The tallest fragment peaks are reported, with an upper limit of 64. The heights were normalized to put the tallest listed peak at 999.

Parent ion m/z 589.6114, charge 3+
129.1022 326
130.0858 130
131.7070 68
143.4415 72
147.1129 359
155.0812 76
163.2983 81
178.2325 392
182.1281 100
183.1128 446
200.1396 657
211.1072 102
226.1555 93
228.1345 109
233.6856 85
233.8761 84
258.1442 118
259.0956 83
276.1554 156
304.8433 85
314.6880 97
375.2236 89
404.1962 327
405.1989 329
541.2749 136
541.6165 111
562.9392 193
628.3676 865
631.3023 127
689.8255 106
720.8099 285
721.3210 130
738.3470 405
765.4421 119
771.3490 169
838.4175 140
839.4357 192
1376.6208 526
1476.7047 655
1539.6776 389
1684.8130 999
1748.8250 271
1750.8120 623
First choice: QVVDM(+15.99)M(+15.99)EHHPGVVEK, 90%
Mods: oxidation on M5 and oxidation on M6
Formula: C74H119N21O25S2
Theoretical neutral mass: 1765.8127 Da
Error: -0.2 ppm
Matched intensity: 35%
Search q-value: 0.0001
Source protein: Serine protease K12H4.7 (LOC113496074, A0A7E5VRR0)
Protein positions: 237-251
Taxon: Trichoplusia ni
Neutral mass: 1765.812 Da
Residues the ladder does not order: Q1-V2, D4-H9, P10-V12
Peak assignments:
129.1022 326 y1-H2O
130.0858 130 y1-NH3
131.7070 68 unknown
143.4415 72 unknown
147.1129 359 y1
155.0812 76 unknown
163.2983 81 unknown
178.2325 392 unknown
182.1281 100 unknown
183.1128 446 unknown
200.1396 657 a2
211.1072 102 b2-NH3
226.1555 93 unknown
228.1345 109 b2
233.6856 85 unknown
233.8761 84 unknown
258.1442 118 y2-H2O
259.0956 83 unknown
276.1554 156 y2
304.8433 85 unknown
314.6880 97 y6²⁺
375.2236 89 y3
404.1962 327 unknown
405.1989 329 unknown
541.2749 136 unknown
541.6165 111 unknown
562.9392 193 unknown
628.3676 865 y6
631.3023 127 unknown
689.8255 106 unknown
720.8099 285 y12²⁺
721.3210 130 unknown
738.3470 405 unknown
765.4421 119 unknown
771.3490 169 unknown
838.4175 140 unknown
839.4357 192 unknown
1376.6208 526 y12-CH4SO
1476.7047 655 unknown
1539.6776 389 unknown
1684.8130 999 unknown
1748.8250 271 unknown
1750.8120 623 unknown

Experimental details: The study's record names Spodoptera frugiperda and Trichoplusia ni. Sample details: strain: High Five; material: cells; extract: tryptic peptides, high pH reversed-phase prefractionated; method: MaxQuant Andromeda peak list, HCD FTMS. Digestion was done with trypsin. Fragment m/z values are singly charged equivalents where a charge could be assigned, and as recorded otherwise.